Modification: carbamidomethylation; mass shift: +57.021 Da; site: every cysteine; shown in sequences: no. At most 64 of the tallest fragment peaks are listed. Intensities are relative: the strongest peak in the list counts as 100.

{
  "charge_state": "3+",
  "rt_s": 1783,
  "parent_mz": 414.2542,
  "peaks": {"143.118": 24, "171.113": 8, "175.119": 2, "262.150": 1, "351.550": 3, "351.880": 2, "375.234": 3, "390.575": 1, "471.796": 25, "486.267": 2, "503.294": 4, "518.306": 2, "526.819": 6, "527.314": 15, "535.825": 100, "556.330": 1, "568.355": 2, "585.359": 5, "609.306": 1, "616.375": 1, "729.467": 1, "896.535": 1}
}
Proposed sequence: AVQGRLLQLSR
Reliability: secure, 99%
Explained intensity: 94%
Bonds covered: 9 of 10
Measured neutral mass: 1239.741 Da
Order taken from the database: G4-R5
Peak labels: 175.119 [y1], 262.150 [y2], 375.234 [y3], 503.294 [y4], 616.375 [y5], 729.467 [y6], 471.796 [y8²⁺], 535.825 [y9²⁺], 585.359 [y10²⁺], 390.575 [y10³⁺], 171.113 [b2], 486.267 [y4-NH3], 526.819 [y9-H2O²⁺], 527.314 [y9-NH3²⁺], 143.118 [a2]

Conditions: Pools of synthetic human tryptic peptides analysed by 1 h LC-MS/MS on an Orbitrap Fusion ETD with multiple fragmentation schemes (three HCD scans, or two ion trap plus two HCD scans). The sample: run type: standard. Acquired with HCD fragmentation. The sample consists of synthetic peptides.